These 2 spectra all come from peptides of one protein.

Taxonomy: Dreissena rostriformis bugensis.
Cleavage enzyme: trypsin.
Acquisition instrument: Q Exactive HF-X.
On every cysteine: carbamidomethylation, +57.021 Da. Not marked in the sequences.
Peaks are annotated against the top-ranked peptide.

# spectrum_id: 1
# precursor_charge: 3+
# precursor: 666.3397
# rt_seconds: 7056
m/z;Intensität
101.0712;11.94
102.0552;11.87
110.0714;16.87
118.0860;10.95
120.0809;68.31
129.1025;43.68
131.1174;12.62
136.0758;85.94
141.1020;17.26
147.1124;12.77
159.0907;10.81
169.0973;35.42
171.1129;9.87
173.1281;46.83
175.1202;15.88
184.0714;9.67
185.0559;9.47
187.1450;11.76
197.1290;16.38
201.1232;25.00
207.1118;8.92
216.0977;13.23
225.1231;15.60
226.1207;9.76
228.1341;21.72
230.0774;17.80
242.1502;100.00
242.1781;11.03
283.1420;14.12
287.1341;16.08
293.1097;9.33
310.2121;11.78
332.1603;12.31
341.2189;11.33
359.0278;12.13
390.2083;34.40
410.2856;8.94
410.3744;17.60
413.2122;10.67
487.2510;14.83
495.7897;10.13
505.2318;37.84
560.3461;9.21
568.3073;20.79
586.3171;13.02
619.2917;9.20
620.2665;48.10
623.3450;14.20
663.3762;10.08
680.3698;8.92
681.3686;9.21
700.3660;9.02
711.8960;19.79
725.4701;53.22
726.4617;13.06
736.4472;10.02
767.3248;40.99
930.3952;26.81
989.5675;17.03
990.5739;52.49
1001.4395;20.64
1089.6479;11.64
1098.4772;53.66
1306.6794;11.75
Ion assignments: Y immonium (136.0758); F immonium (120.0809); y9 (1098.4772); y5 (620.2665); a2 (173.1281); y6 (767.3248); y4 (505.2318); y3 (390.2083); y7 (930.3952); b2 (201.1232); b6-H2O (568.3073); y8 (1001.4395); int. TNA (287.1341); y1 (175.1202); b5 (487.2510); b6 (586.3171); int. PAY (332.1603); Q immonium (101.0712)
Best match: TVTNAVITVPAYFN[+0.9840]DSQR (firm)

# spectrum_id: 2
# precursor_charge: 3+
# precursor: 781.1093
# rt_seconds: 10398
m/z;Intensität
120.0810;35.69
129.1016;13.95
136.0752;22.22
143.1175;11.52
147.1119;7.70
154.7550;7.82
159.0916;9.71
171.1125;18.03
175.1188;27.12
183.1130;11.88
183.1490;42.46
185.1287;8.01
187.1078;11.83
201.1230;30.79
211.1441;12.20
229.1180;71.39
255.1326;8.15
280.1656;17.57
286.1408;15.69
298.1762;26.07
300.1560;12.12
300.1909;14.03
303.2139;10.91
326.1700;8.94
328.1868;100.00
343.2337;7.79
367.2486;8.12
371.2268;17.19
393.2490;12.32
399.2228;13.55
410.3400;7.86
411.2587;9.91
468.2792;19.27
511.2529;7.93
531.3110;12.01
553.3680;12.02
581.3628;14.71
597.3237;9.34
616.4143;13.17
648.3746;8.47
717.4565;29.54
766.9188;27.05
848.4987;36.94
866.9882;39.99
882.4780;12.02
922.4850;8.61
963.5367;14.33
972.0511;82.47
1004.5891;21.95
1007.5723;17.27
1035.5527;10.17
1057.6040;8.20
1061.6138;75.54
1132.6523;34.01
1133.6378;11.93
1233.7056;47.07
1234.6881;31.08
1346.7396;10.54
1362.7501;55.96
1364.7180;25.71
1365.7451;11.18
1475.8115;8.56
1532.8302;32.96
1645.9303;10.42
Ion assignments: b3 (328.1868); y19(2+) (972.0511); y10 (1061.6138); b2 (229.1180); y13 (1362.7501); y12 (1233.7056); int. PL-CO (183.1490); y17(2+) (866.9882); y7 (848.4987); y11 (1132.6523); y15 (1532.8302); a2 (201.1230); y6 (717.4565); y1 (175.1188); y15(2+) (766.9188); int. PLS (298.1762); y9 (1004.5891); int. PLSLG (468.2792); int. VA (171.1125); int. PLS-H2O (280.1656); y20(2+) (1007.5723); a4 (371.2268); int. DVA (286.1408); int. PLSLGI (581.3628); y19-NH3(2+) (963.5367); a3 (300.1909); b4 (399.2228); y5 (616.4143); int. PL (211.1441); int. GIE (300.1560); y10(2+) (531.3110); int. VA-CO (143.1175); y2 (303.2139); y16 (1645.9303); int. PLSL (411.2587); y14 (1475.8115)
Best match: LDVAPLSLGIETAGGVMTSLIKR (firm)

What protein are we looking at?
Heat shock protein 70 (DPMN_076441, A0A9D3YM93, Dreissena polymorpha).

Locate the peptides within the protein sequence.
TVTNAVITVPAYFNDSQR (138-155), LDVAPLSLGIETAGGVMTSLIKR (394-416).

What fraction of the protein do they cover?
Together they cover 41 out of 445 residues (9%).